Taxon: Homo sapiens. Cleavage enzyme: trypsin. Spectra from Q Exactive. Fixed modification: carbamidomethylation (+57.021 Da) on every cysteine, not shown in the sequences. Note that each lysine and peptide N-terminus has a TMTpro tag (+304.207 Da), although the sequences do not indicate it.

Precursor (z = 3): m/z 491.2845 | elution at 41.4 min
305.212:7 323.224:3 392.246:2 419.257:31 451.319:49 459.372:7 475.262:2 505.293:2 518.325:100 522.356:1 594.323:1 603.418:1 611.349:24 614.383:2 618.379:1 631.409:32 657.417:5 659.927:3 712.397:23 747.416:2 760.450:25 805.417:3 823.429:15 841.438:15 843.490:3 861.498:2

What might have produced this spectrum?
#1 NVIETCK (near certain, 99%)

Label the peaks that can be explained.
451.319 is y(1), 611.349 is y(2), 712.397 is y(3), 841.438 is y(4), 419.257 is b(1), 518.325 is b(2), 631.409 is b(3), 760.450 is b(4), 861.498 is b(5), 594.323 is y(2)-NH3, 823.429 is y(4)-H2O, 614.383 is b(3)-NH3, 843.490 is b(5)-H2O, 603.418 is a(3), 305.212 is cleaved tag

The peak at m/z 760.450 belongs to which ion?
m/z 760.450 is identified as b(4), representing the first 4 residues (NVIE), charge 1+.

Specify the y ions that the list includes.
y1, y2, y3 and y4.

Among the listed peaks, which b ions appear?
b1, b2, b3, b4 and b5.